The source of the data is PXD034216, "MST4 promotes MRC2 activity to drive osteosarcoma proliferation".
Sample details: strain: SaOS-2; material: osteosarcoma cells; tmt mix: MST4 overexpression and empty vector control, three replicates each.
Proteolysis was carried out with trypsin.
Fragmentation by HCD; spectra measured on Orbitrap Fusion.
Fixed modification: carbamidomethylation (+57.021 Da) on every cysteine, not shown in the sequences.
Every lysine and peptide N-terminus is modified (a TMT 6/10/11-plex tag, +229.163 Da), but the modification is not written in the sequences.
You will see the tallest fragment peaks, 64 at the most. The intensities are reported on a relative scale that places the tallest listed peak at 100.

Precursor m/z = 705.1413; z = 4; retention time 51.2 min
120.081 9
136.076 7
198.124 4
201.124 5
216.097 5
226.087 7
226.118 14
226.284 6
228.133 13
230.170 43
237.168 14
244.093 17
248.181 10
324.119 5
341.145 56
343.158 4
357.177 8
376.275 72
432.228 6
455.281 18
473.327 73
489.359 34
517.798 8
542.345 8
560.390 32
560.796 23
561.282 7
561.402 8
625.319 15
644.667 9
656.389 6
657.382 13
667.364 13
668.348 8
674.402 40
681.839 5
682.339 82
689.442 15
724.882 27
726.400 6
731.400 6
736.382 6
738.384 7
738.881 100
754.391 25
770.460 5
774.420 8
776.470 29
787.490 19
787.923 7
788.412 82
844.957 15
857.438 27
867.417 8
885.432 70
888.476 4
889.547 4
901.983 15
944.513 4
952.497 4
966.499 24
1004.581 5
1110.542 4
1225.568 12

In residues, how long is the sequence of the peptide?
19 amino acid residues.

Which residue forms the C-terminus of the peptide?
It is lysine (K).

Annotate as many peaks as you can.
int EN-CO at 216.097; int NL at 228.133; cleaved tag at 230.170; y2++ at 237.168; int EN at 244.093; int NEV at 343.158; int ENL at 357.177; y1 at 376.275; b2 at 432.228; y2 at 473.327; y3-H2O at 542.345; b6++ at 560.796; b7++ at 625.319; y4-H2O at 656.389; y4-NH3 at 657.382; y4 at 674.402; b8++ at 682.339; b9++ at 738.881; y5-NH3 at 770.460; y5 at 787.490; b10++ at 788.412; b11++ at 844.957; b12++ at 901.983; b13++ at 966.499

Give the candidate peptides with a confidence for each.
SDSKEDENLVINEVINSPK
Probability correct: 0.99
Other candidates: none

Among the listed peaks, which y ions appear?
y1, y2, y4 and y5.

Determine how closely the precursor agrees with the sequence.
Theoretical m/z = 705.1417, thus error = -0.5 ppm.